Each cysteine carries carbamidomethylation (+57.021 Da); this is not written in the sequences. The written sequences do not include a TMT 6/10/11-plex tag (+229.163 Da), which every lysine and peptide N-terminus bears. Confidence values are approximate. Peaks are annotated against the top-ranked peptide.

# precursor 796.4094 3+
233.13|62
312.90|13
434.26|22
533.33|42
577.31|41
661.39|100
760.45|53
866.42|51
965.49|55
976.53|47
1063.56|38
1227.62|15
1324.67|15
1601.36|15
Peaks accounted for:
577.31 → y5
866.42 → y8 +ASM
965.49 → y9 +V
1227.62 → y11 +YV
1324.67 → y12 +P
434.26 → b2 +FG
533.33 → b3 +V
661.39 → b4 +Q
760.45 → b5 +V
976.53 → b7 +TD
1063.56 → b8 +S
Best hit: FGVQVTDSPYVVASMGIMTR, 0.99
PTMs: only the fixed ones
Error: -6.9 ppm
Protein: phosphoenolpyruvate carboxykinase (GTP) (pck2, Q6P3H6)
Protein's organism: Danio rerio
Residues whose order the peaks leave open: F1-G2, T6-D7, Y10-V11, A13-M15, G16-R20

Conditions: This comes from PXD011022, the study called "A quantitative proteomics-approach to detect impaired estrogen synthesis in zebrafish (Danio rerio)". Sample from Danio rerio. Conditions of this sample: material: liver; time: 21 days exposure. The proteins underwent trypsin digestion. The data come from Q Exactive.